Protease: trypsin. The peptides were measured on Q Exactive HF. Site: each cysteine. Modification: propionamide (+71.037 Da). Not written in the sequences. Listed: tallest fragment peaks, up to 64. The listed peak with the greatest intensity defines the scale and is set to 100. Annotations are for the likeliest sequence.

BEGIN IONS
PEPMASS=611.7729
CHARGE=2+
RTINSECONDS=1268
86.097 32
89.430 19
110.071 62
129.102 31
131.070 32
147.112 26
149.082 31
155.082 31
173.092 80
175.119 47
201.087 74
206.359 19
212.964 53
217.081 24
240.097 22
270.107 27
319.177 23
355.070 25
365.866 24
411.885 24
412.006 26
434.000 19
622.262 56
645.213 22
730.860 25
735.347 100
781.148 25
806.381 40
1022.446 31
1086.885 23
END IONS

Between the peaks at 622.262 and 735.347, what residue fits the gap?
The gap comes to 113.085. The residue that fits is leucine or isoleucine (L/I), residue mass 113.084.

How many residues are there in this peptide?
11 residues long.

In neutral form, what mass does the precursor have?
Taking the proton mass 1.00728 off the m/z and then multiplying by 2 gives 1221.531 Da.

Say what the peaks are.
175.119 is y1 +R; 319.177 is y3 +GS; 622.262 is y5 +EC; 735.347 is y6 +L; 806.381 is y7 +A; 201.087 is b2 +AE; 173.092 is a2; 217.081 is internal DT; 86.097 is Imm-L/I

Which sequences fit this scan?
AEDTALECGSR [high, 99%]

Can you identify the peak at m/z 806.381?
m/z 806.381 = y7; the last 7 residues (ALECGSR), charge 1+.

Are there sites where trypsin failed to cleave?
There are none.